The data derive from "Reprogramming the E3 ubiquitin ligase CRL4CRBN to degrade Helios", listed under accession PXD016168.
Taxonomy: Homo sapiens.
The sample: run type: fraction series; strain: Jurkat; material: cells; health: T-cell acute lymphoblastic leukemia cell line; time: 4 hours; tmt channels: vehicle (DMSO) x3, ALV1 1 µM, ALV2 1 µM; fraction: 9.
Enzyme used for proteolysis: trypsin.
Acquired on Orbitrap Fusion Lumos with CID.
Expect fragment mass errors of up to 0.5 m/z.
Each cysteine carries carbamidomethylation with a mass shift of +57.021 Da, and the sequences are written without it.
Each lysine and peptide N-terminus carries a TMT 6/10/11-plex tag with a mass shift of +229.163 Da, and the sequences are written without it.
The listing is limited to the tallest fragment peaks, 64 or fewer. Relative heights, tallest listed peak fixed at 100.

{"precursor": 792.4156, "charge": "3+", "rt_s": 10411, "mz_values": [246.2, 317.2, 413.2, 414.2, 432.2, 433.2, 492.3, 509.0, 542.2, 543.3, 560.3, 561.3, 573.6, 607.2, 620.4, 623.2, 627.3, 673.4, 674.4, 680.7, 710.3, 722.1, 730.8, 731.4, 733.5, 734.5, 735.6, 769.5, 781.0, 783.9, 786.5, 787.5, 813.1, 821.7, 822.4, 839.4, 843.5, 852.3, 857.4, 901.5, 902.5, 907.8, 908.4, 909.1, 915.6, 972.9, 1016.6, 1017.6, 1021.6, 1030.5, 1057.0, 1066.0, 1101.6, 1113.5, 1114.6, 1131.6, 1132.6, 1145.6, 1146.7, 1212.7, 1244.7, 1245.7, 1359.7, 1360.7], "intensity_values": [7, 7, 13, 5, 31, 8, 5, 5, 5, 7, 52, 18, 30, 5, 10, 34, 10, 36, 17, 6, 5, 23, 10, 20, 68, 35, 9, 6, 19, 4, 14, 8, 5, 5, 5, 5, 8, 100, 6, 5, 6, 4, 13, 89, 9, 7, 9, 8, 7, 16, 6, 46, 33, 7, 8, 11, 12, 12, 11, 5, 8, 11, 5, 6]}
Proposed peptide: YVQLPADEVDTQ[Deamidated]LLQDAAR 0.90
Mods: deamidation on Q12
Molecular formula: C101[13C]4H168N25[15N]O36
Theoretical neutral mass: 2374.2219 Da
Cleavages seen: 13 of 18
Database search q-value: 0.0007
Taxon: Homo sapiens
Annotation: y2 (246.2) | y3 (317.2) | y4 (432.2) | y4 iso1 (433.2) | b2 (492.3) | y5-H2O (542.2) | y5-NH3 (543.3) | y5 (560.3) | y5 iso1 (561.3) | b8²⁺ (573.6) | b3 (620.4) | b9²⁺ (623.2) | y6 (673.4) | y6 iso1 (674.4) | b11-H2O²⁺ (722.1) | b11²⁺ (730.8) | b4 (733.5) | b4 iso1 (734.5) | y7-NH3 (769.5) | y7 (786.5) | y7 iso1 (787.5) | y15-H2O²⁺ (813.1) | b13²⁺ (852.3) | b6 (901.5) | b14²⁺ (908.4) | y8 (915.6) | y9 or b7 (1016.6) | b16²⁺ (1030.5) | b17²⁺ (1066.0) | y10-H2O (1113.5) | y10 (1131.6) | b8 (1145.6) | y11-H2O (1212.7) | b9 (1244.7)